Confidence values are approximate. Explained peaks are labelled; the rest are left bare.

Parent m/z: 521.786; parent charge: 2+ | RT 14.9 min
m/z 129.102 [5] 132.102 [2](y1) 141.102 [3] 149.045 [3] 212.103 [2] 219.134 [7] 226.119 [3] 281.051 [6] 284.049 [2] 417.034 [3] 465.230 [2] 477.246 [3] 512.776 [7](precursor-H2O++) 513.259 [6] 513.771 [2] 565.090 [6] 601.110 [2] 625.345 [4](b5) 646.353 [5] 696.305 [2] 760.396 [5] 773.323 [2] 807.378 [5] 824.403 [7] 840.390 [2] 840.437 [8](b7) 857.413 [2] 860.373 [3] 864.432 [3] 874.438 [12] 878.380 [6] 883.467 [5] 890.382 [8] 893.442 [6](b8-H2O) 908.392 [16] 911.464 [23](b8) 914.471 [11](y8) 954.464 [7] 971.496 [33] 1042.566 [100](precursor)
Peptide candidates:
1. KPRQDQSAL (confident)
Modifications: none; Monoisotopic mass: 1041.5567 Da; Matched intensity: 48%; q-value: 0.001; Species: Homo sapiens; Observed mass: 1041.557 Da; Residues whose order the peaks leave open: P2-D5, Q6-S7

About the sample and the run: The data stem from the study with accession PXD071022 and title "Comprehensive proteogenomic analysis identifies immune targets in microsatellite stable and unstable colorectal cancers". Species sampled: Homo sapiens. The sample: material: primary tumor tissue (colon); clinical group: colorectal adenocarcinoma; extract: HLA class I peptides (W6/32 immunoprecipitation). Protease digestion: not performed. Spectra from Orbitrap Ascend.